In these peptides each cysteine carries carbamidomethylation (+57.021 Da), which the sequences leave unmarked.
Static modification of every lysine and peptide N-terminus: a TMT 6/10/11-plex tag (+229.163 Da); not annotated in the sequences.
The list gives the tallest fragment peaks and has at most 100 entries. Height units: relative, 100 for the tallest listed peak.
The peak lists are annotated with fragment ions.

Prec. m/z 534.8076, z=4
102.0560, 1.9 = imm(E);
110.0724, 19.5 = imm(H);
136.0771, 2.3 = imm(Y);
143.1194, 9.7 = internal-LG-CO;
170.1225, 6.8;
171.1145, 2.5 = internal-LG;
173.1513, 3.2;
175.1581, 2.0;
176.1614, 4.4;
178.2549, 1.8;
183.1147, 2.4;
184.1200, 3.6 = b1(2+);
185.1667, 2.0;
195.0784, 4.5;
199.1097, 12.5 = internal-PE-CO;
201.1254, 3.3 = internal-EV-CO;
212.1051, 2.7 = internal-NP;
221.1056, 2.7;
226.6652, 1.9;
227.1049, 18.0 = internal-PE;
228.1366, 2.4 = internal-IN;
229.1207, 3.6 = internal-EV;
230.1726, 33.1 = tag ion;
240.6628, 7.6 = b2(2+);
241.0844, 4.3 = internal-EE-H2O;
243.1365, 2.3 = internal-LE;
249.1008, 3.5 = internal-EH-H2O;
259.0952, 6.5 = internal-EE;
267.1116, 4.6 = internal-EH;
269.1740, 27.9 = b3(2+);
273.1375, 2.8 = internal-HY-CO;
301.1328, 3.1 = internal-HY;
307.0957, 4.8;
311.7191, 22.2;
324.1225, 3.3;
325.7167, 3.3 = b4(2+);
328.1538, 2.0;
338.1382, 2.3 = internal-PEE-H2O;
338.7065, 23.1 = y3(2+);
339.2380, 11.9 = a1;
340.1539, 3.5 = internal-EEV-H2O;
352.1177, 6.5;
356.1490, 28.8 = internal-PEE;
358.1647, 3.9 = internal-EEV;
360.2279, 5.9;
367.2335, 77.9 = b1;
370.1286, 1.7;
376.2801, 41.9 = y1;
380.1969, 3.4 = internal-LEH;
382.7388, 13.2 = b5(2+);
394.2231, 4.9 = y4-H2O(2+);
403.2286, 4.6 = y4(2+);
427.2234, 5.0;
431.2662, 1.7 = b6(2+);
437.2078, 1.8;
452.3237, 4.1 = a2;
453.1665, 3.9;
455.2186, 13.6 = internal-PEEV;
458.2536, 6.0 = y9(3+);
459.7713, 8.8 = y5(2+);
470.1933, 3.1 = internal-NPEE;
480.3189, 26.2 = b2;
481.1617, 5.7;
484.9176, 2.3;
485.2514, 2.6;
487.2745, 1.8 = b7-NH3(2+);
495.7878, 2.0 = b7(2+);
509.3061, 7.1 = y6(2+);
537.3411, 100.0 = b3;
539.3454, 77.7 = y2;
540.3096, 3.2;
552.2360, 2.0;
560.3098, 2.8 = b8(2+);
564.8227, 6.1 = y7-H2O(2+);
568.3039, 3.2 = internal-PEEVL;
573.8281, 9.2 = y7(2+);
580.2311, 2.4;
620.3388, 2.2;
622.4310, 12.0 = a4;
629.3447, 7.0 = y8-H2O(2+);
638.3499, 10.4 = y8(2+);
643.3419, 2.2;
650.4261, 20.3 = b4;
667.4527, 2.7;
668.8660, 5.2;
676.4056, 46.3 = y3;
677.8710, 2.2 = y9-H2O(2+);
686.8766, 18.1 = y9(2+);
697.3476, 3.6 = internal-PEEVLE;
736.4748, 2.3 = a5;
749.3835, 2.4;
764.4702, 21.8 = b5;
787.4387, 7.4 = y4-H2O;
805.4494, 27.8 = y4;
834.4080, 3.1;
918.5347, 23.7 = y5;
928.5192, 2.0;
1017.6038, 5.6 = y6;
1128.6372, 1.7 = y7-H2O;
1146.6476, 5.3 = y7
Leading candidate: HLGINPEEVLEHYK, near certain
Modified residues: only the fixed ones
Molecular formula: C92[13C]8H156N22[15N]2O27
Calculated monoisotopic mass: 2135.1781 Da
Error: +10.8 ppm
Bonds covered: 13 of 13
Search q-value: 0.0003
Source protein: Transcriptional regulator, XRE family (Dhaf_3128, B8G090)
Location: 60-73
Measured neutral mass: 2135.201 Da
Order taken from the database: none

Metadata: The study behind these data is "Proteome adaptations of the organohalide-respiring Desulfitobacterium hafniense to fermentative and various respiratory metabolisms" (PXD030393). Source species: Desulfitobacterium hafniense DCB-2. The sample: strain: DCB-2; material: cells; extract: OFF-Gel peptide fraction; fraction: 05. Proteolysis was carried out with trypsin. Instrument: Orbitrap Fusion Lumos; fragmentation: HCD.